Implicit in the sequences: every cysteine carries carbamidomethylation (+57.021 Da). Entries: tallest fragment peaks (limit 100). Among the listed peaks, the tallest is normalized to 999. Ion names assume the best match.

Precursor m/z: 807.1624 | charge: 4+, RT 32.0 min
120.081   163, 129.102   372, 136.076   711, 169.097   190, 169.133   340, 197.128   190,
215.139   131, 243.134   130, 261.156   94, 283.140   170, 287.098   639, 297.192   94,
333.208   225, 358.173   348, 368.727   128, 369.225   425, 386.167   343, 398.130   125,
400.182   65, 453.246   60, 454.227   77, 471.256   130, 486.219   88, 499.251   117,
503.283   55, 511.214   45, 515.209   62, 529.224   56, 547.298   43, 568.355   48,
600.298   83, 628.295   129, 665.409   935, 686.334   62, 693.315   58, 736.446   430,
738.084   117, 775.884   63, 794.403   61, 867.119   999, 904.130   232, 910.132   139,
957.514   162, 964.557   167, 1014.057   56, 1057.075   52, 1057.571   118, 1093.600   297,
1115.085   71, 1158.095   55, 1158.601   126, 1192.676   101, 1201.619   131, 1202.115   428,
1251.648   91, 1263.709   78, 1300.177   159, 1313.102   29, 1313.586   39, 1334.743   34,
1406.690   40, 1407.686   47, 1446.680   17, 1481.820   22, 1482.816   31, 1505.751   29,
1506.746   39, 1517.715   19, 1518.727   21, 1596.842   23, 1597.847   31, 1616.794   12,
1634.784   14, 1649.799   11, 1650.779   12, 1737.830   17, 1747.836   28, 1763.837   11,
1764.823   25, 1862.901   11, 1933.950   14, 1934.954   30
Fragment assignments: immonium F 120.081, b4 287.098, int. PAK 297.192, y6^2 333.208, a5 358.173, y7^2 368.727, y3 369.225, b5 386.167, a6 471.256, int. PVSSD 486.219, b6 499.251, y10^2 547.298, y5 568.355, a7 600.298, b7 628.295, y6 665.409, y7 736.446, y9 964.557, y20^2 1057.075, y20^2+i 1057.571, y10 1093.600, y22^2 1158.095, y22^2+i 1158.601, y11 1192.676, y23^2 1201.619, y12 1263.709, y13 1334.743, y14 1481.820, y14+i 1482.816, y15 1596.842, y15+i 1597.847
Match: GGGDVLEPVSSDSLSTKDFAAVEEVAPAKPPR
How sure: confident, 99%
Other candidates: none in contention
Modified residues: none; Monoisotopic mass: 3224.6201 Da; Precursor error: +0.1 ppm; Matched intensity: 48%; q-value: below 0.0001; Source protein: WD repeat-containing protein 44 (WDR44, Q5JSH3); Position in protein: 185-216; Species: Homo sapiens; Neutral mass: 3224.620 Da; Order taken from the database: G1-D4, P8-V9, S11-D12, S13-K17, E24-V25, A28-K29, P30-R32

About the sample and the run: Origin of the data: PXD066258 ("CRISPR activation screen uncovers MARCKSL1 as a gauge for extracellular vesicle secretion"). The sample was sourced from Homo sapiens. Proteins were cut into peptides with trypsin. Frag. method: HCD.